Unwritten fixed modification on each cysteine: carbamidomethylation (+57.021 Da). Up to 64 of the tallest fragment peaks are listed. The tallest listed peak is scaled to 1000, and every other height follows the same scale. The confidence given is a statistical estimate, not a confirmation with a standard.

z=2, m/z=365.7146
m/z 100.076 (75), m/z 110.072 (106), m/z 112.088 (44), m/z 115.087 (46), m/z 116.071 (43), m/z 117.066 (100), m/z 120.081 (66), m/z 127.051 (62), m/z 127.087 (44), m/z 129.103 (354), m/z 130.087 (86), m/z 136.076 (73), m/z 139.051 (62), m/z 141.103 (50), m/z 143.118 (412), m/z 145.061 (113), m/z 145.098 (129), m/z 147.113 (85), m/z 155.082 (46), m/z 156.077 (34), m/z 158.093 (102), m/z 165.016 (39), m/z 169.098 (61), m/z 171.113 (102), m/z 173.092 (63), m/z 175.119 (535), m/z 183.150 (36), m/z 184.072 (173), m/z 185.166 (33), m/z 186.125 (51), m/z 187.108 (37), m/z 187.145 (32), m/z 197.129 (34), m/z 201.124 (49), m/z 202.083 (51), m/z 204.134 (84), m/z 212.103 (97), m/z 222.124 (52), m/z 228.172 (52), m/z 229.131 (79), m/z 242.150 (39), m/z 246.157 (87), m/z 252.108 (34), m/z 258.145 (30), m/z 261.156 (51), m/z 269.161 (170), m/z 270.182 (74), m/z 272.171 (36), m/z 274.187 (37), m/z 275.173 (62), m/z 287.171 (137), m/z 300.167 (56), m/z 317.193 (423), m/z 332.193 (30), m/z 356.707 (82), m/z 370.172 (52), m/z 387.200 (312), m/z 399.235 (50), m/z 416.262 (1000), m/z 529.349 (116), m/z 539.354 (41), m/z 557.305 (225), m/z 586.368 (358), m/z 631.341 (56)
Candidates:
#1 GSGIVAAR (prob. 90%)
Elemental formula: C30H55N11O10 | Monoisotopic mass: 729.4133 Da | Share of listed intensity explained: 56% | Backbone bonds with an ion: 6 of 7 | Precursor neutral mass: 729.415 Da
Explained peaks: y1 175.12, y2 246.16, y3 317.19, y4 416.26, y5 529.35, y6 586.37, b2 145.06, b3 202.08, y1-NH3 158.09, y2-NH3 229.13, y3-NH3 300.17, y4-NH3 399.24, b2-H2O 127.05, b3-H2O 184.07, a2 117.07, precursor-H2O++ 356.71, int GI-CO 143.12, int GI 171.11, int VAA 242.15, int SGI 258.15, int GIV 270.18, R-NH3 immonium 112.09

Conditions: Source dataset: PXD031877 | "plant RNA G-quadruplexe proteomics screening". The sample was sourced from Arabidopsis thaliana. Biotin-RNA bound to streptavidin beads, pull-down from 7-day-old seedling lysate, elution by boiling in SDS loading buffer, SDS-PAGE, LC-MS/MS (Q Exactive HF-X), spectral counting. The peptides come from proteins digested with trypsin. Acquisition instrument: Q Exactive HF-X.